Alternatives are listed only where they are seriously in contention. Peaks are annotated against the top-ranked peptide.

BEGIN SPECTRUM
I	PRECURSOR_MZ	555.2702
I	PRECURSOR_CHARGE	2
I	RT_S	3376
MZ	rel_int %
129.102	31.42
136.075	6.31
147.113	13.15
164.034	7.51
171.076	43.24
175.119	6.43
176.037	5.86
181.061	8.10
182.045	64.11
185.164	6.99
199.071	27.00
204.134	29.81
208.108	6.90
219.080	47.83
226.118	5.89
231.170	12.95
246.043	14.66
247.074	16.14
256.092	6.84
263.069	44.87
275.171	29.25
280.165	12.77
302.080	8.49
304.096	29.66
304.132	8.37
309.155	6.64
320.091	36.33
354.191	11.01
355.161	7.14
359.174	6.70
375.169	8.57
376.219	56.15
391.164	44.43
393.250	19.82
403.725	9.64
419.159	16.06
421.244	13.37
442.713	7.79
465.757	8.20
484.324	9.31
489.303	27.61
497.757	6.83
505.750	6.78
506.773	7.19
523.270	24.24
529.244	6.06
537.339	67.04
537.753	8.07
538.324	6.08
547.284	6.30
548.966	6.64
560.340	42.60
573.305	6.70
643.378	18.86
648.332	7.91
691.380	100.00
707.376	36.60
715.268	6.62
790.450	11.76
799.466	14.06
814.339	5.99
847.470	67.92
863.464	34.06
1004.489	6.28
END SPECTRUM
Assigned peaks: 147.113: y1 +K, 204.134: y2 +G, 275.171: y3 +A, 376.219: y4 +T, 489.303: y5 +I, 560.340: y6 +A, 691.380: y7 +M, 790.450: y8 +V, 847.470: y9 +G, 497.757: y10²⁺ +M[Oxidation], 263.069: b2 +DM[Oxidation], 320.091: b3 +G, 419.159: b4 +V, 129.102: y1-H2O, 465.757: y10-CH4SO²⁺, 199.071: b2-CH4SO, 256.092: b3-CH4SO, 302.080: b3-H2O, 355.161: b4-CH4SO, 391.164: a4, 523.270: p-CH4SO²⁺, 304.132: internal M[Oxidation]GV, 359.174: internal GVMA
Peptide: DM[Oxidation]GVMAITAGK
Probability correct: 99%
Modified residues: oxidation on M2
Bond coverage: 10 of 10
Protein match: acetylornithine transaminase (ARG9, A8J933)
Taxon: Chlamydomonas reinhardtii
Measured neutral mass: 1108.526 Da
Order not shown by the fragments: none

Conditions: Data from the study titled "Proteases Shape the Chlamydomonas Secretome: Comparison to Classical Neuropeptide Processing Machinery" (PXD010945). This sample is of Chlamydomonas reinhardtii origin. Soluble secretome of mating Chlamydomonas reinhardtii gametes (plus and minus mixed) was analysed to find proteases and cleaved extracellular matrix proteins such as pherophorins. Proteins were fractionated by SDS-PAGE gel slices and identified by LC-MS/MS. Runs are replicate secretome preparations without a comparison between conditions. Sample conditions: material: soluble secretome of mating gametes; extract: SDS-PAGE gel slice, tryptic digest. Proteins were digested with trypsin. The mass spectrometer used for acquisition was Orbitrap Fusion.